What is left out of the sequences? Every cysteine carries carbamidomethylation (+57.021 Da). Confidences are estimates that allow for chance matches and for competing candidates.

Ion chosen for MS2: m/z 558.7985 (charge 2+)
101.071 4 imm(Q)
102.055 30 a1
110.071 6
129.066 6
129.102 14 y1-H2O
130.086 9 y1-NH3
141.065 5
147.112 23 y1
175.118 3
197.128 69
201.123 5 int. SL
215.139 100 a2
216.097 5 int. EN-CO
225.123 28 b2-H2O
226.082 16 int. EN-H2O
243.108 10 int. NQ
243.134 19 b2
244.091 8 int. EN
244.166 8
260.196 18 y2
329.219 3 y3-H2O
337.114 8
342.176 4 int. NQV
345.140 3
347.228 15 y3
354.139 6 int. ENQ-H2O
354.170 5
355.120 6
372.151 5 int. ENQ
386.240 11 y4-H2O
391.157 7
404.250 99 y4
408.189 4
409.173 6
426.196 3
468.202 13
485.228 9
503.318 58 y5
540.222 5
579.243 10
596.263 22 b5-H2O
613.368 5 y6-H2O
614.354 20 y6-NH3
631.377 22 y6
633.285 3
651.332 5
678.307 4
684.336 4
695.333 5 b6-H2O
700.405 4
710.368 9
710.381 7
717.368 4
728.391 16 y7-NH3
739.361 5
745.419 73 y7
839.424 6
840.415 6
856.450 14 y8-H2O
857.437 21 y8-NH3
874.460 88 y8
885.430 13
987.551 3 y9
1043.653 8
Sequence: ELENQVGSLK
Posterior probability: 0.99
Formula: C47H81N13O18
Theoretical neutral mass: 1115.5823 Da
Bond coverage: 9 of 9
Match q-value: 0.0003

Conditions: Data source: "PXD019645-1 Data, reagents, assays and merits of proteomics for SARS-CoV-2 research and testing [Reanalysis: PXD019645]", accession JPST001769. Peptides were produced with trypsin as the protease. The measurements were made on Orbitrap Fusion Lumos.